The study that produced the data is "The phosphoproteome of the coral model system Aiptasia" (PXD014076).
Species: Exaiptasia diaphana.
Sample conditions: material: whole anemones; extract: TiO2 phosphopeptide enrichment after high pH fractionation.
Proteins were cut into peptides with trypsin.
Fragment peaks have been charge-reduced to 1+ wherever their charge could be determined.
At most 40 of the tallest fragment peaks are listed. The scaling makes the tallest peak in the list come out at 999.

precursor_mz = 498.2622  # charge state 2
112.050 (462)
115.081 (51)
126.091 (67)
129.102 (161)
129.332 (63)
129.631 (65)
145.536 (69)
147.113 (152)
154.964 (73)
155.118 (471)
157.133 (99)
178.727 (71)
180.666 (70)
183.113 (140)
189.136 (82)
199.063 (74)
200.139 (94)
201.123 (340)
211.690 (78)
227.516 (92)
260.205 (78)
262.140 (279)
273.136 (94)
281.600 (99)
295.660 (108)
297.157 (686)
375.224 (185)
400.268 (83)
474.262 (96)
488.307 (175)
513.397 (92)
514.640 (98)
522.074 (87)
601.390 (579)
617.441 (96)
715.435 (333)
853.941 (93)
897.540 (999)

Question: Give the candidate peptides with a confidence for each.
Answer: S(ph)LNLIIDK [confident]

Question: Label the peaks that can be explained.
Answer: y_1+ = 147.11, y_2+ = 262.14, y_3+ = 375.22, y_4+ = 488.31, y_5+ = 601.39, y_6+ = 715.44, y_1-H2O+ = 129.10, b_2-H3PO4+ = 183.11, b_3-H3PO4+ = 297.16